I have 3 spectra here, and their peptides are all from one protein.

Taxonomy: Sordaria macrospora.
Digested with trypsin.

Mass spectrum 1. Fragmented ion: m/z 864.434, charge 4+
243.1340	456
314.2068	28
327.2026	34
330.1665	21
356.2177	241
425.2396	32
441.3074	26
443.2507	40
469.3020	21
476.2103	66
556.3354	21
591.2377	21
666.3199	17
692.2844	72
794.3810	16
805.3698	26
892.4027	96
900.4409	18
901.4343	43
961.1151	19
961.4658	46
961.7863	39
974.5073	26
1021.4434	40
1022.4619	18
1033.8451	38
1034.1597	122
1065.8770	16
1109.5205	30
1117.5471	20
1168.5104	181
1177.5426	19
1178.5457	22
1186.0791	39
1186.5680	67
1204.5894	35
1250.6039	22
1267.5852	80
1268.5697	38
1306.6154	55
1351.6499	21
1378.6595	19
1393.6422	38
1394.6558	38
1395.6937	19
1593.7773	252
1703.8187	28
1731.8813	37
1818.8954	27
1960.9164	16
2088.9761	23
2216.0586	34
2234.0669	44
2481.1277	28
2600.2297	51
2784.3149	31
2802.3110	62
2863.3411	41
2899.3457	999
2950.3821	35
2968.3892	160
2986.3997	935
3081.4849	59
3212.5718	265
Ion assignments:
| m/z | ion |
|---|---|
| 2986.3997 | y26 |
| 243.1340 | b2 |
| 3212.5718 | y28 |
| 1593.7773 | y14 |
| 356.2177 | b3 |
| 1168.5104 | y10 |
| 2968.3892 | y26-H2O |
| 892.4027 | y8 |
| 1267.5852 | y11 |
| 692.2844 | y6 |
| 476.2103 | y4 |
| 2802.3110 | y24 |
| 3081.4849 | y27-H2O |
| 2600.2297 | y22 |
| 2234.0669 | y19 |
| 443.2507 | ELLS internal |
| 1021.4434 | y9 |
| 1186.0791 | y20++ |
| 1033.8451 | y27+++ |
| 327.2026 | PTK internal |
| 2216.0586 | y19-H2O |
| 2784.3149 | y24-H2O |
| 314.2068 | LLS internal |
| 1703.8187 | y15-H2O |
| 441.3074 | a4 |
| 805.3698 | y7 |
| 2088.9761 | y18-NH3 |
| 591.2377 | y5 |
| 330.1665 | ESL internal |
| 556.3354 | b5 |
| 469.3020 | b4 |
| 1117.5471 | y19++ |
| 1378.6595 | y12-NH3 |
| 1177.5426 | y20-NH3++ |
| 666.3199 | PTTTQH internal |
| 1960.9164 | y17-NH3 |
Candidate peptides:
#1 LELLSPTTTQHQQQQQPTKVFESLTDEDGR, probability 99%

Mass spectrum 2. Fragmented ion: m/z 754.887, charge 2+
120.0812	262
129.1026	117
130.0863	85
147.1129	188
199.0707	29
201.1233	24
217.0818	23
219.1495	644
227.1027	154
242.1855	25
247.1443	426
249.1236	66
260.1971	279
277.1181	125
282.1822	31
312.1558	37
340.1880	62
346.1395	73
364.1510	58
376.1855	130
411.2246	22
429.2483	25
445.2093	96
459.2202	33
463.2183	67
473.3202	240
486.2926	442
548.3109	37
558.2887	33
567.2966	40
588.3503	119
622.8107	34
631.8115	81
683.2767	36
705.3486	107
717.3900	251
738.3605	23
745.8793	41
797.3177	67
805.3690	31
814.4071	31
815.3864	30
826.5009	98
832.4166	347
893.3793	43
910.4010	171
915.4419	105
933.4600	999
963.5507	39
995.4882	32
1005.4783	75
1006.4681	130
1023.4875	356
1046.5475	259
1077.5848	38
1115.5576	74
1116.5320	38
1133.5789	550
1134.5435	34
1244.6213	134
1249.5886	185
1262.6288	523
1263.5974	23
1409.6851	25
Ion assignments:
| m/z | ion |
|---|---|
| 933.4600 | y8 |
| 219.1495 | a2 |
| 1133.5789 | y10 |
| 1262.6288 | y11 |
| 247.1443 | b2 |
| 832.4166 | y7 |
| 260.1971 | y2 |
| 120.0812 | imm F |
| 1046.5475 | y9 |
| 717.3900 | y6 |
| 473.3202 | y4 |
| 147.1129 | y1 |
| 1244.6213 | y11-H2O |
| 376.1855 | b3 |
| 277.1181 | FE internal |
| 588.3503 | y5 |
| 129.1026 | y1-H2O |
| 705.3486 | y12++ |
| 445.2093 | b4-H2O |
| 130.0863 | y1-NH3 |
| 631.8115 | y11++ |
| 346.1395 | FES-H2O internal |
| 463.2183 | b4 |
| 249.1236 | FE-CO internal |
| 364.1510 | FES internal |
| 745.8793 | precursor-H2O++ |
| 567.2966 | y10++ |
| 622.8107 | y11-H2O++ |
| 558.2887 | b5-H2O |
| 814.4071 | y7-H2O |
| 815.3864 | y7-NH3 |
| 199.0707 | ES-H2O internal |
| 1409.6851 | y12 |
| 242.1855 | y2-H2O |
| 201.1233 | SL internal |
| 217.0818 | ES internal |
Candidate peptides:
#1 VFESLTDEDGRIK, probability 99%
Another precursor seems to contribute: GDSATNHNLLPEIK (2+, m/z 754.89): y4 486.2926, b7 683.2767, b8 797.3177, y7 826.5009, b9 910.4010, b10 1023.4875, b12 1249.5886

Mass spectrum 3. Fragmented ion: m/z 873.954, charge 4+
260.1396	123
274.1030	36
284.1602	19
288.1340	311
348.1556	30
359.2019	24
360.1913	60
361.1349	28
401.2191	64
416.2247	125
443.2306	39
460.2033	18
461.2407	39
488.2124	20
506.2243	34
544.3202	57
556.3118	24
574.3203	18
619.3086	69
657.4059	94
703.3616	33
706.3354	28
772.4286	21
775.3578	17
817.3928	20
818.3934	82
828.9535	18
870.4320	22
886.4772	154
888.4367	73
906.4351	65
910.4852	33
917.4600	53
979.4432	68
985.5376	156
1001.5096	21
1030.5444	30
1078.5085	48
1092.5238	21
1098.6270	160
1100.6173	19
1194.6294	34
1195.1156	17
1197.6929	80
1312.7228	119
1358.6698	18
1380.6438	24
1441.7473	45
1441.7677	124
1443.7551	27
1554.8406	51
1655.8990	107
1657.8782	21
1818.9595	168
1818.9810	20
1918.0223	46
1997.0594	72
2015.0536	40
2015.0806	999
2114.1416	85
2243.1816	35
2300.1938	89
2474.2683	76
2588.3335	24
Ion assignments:
| m/z | ion |
|---|---|
| 2015.0806 | y18 |
| 288.1340 | b2 |
| 1818.9595 | y16 |
| 1098.6270 | y10 |
| 985.5376 | y9 |
| 886.4772 | y8 |
| 416.2247 | y4 |
| 1441.7677 | y13 |
| 260.1396 | a2 |
| 1312.7228 | y12 |
| 1655.8990 | y15 |
| 657.4059 | y6 |
| 2300.1938 | y21 |
| 2114.1416 | y19 |
| 1197.6929 | y11 |
| 2474.2683 | y23 |
| 888.4367 | b8-H2O |
| 1997.0594 | y18-H2O |
| 619.3086 | PYSSAL internal |
| 906.4351 | b8 |
| 401.2191 | b3 |
| 360.1913 | PVY internal |
| 544.3202 | y5 |
| 1554.8406 | y14 |
| 1918.0223 | y17 |
| 461.2407 | LPYS internal |
| 274.1030 | SGE internal |
| 2243.1816 | y20 |
| 506.2243 | PYSSA internal |
| 703.3616 | PVYTLE internal |
| 348.1556 | PYS internal |
| 361.1349 | SSGE internal |
| 359.2019 | y3 |
| 772.4286 | y7 |
| 1001.5096 | b9-H2O |
| 817.3928 | b7-H2O |
| 574.3203 | PVYTL internal |
Candidate peptides:
#1 TWLPYSSALSSGEVPVYTLEDVLVNDIKGPSR, probability 99%

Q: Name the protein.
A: 5-hydroxyisourate hydrolase (SMACR_04493, A0A8S9A055).

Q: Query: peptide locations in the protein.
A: LELLSPTTTQHQQQQQPTKVFESLTDEDGR (27-56), VFESLTDEDGRIK (46-58), TWLPYSSALSSGEVPVYTLEDVLVNDIKGPSR (59-90).

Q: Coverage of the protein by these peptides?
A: Sequence coverage: 64/141 residues, 45%.